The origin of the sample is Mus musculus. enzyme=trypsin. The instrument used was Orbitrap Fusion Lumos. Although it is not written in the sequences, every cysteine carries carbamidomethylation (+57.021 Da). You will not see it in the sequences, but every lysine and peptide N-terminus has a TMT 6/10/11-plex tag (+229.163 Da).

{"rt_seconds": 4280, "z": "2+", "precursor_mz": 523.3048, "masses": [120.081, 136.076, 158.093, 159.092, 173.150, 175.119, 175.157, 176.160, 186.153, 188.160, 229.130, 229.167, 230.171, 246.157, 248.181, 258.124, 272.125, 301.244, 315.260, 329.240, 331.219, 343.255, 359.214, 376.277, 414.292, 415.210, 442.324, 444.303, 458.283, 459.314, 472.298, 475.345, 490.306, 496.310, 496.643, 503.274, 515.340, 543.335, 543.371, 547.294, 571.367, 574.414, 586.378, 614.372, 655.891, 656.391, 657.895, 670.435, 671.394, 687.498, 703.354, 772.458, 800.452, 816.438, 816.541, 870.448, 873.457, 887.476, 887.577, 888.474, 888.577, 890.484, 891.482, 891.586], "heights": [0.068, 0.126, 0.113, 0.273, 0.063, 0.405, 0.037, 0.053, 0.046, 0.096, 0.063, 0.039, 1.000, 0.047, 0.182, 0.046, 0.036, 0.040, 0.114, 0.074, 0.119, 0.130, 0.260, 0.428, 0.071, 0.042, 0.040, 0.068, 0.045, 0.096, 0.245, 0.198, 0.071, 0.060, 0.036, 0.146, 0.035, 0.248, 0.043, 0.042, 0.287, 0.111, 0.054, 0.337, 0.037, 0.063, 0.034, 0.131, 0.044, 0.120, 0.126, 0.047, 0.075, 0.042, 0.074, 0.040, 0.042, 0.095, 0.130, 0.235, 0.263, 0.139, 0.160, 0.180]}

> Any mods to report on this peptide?
No.

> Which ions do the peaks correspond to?
230.171 cleaved tag
175.119 y1
614.372 b4
159.092 imm. W
543.335 b3
503.274 y4
343.255 b1
703.354 y6
315.260 a1
158.093 y1-NH3
800.452 b5
414.292 b2
229.130 y2-NH3
586.378 a4
772.458 a5
246.157 y2
415.210 y3-NH3
272.125 int. AEA
515.340 a3

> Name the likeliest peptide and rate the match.
IAEAWAR
Confidence: 99%

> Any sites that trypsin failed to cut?
No missed cleavages.